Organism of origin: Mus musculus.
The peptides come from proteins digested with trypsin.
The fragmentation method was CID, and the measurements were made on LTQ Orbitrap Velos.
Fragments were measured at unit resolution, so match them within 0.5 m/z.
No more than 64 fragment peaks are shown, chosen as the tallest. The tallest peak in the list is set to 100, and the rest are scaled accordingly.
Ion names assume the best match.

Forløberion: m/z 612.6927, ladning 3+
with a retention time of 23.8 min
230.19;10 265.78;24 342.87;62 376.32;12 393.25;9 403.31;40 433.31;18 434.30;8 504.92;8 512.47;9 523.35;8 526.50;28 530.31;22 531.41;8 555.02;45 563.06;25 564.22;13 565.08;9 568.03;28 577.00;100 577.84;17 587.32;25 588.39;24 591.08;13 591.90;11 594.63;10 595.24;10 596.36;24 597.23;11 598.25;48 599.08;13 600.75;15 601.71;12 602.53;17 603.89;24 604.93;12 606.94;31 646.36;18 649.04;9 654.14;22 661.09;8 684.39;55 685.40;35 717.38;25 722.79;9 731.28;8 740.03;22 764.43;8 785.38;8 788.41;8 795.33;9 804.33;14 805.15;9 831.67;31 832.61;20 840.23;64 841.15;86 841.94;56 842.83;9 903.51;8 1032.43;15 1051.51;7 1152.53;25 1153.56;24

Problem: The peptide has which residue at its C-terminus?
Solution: K (lysine).

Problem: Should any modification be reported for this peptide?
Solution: Yes, it carries a TMT 6/10/11-plex tag on the N-terminus, N-ethylmaleimide on C4 and a TMT 6/10/11-plex tag on K12.

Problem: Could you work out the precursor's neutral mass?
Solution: 1835.056 Da, found by subtracting 1.00728 from the m/z and multiplying the difference by 3.

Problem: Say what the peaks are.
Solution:
376.32: y1 +K(tmt)
433.31: y2 +G
530.31: y3 +P
265.78: y3²⁺
587.32: y4 +G
684.39: y5 +P
342.87: y5²⁺
785.38: y6 +T
393.25: y6²⁺
1051.51: b6
526.50: b6²⁺
1152.53: b7 +T
577.00: b7²⁺
654.14: b9²⁺ +PG
731.28: b11²⁺ +PG
596.36: b3-NH3
606.94: precursor-H2O³⁺
531.41: y3+i
597.23: b3-NH3+i

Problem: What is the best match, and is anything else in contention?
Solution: (tmt)-RQVC(nem)PLTPGPGK(tmt)
Match probability: 0.99
Lower-ranked matches: none

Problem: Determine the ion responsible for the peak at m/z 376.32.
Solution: m/z 376.32 corresponds to y1, i.e. the last residue (K), charge 1+.

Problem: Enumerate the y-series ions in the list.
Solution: y1, y2, y3, y4, y5 and y6.

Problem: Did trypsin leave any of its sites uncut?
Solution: Yes; the enzyme missed 1, after R1.